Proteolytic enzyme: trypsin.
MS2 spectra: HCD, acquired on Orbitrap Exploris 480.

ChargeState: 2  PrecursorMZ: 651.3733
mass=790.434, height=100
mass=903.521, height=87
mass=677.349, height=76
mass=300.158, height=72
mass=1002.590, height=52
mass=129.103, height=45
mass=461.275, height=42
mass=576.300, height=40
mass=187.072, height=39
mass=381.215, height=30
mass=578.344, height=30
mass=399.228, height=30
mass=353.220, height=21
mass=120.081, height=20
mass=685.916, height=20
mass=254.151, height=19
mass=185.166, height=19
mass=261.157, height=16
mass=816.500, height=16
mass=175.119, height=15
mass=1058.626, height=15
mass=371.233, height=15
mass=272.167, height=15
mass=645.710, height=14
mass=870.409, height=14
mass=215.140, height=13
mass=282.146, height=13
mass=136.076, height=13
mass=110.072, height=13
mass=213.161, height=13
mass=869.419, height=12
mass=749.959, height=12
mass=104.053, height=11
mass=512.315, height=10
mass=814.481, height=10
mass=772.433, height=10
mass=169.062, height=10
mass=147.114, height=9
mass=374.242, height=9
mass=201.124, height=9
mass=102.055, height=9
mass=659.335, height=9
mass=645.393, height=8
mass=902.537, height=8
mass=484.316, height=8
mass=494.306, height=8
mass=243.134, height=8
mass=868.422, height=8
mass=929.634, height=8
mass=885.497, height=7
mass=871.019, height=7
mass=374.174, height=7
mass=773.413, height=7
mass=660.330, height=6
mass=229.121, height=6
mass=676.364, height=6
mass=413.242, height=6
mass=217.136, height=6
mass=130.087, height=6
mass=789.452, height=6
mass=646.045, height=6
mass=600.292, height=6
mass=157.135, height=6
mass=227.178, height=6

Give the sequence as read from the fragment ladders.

Neutral precursor mass: 1300.732 Da, from m/z 651.3733 at charge 2+.

y series from the C-terminal end, starting value H2O + H+ (19.018):
y1 147.114: +128.096 = K
y2 261.157: +114.043 = N
y3 374.242: +113.085 = L/I
y4 461.275: +87.033 = S
y5 576.300: +115.025 = a gap consistent with D
y6 677.349: +101.049 = T
y7 790.434: +113.085 = L/I
y8 903.521: +113.087 = L/I
y9 1002.590: +99.069 = V
Step from the final y ion to the whole peptide (MH+): 299.15 = maybe L/I + W; order not shown

b series, N-terminal end first, starting from the mass of a proton (1.007):
b(n) 187.072: +186.065 = maybe W, or A + D, or E + G; order not shown
b(n) 300.158: +113.086 = L/I
b(n) 399.228: +99.070 = V
b(n) 512.315: +113.087 = L/I

These singly charged ions give only part of the sequence: (186.065 Da)LVLLT(115.025 Da)SLNK. Each L may be isoleucine.

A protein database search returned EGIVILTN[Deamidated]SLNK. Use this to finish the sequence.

186.065 = EG (calculated 186.064)
115.025 = N[Deamidated] (calculated 115.027)
Total: 1300.724 Da calculated, 1300.732 Da from the precursor.

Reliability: 99%
Fragment matches: 102.055 [a1] | 129.103 [y1-H2O] | 130.087 [y1-NH3] | 147.114 [y1] | 169.062 [b2-H2O] | 185.166 [int. IV-CO] | 187.072 [b2] | 201.124 [int. SL] | 213.161 [int. IV] | 215.140 [int. LT] | 227.178 [int. IL] | 261.157 [y2] | 282.146 [b3-H2O] | 300.158 [b3] | 371.233 [a4] | 374.242 [y3] | 381.215 [b4-H2O] | 399.228 [b4] | 461.275 [y4] | 484.316 [a5] | 494.306 [b5-H2O] | 512.315 [b5] | 576.300 [y5] | 578.344 [y11-NH3^2] | 659.335 [y6-H2O] | 660.330 [y6-NH3] | 677.349 [y6] | 772.433 [y7-H2O] | 773.413 [y7-NH3] | 790.434 [y7] | 903.521 [y8] | 1002.590 [y9]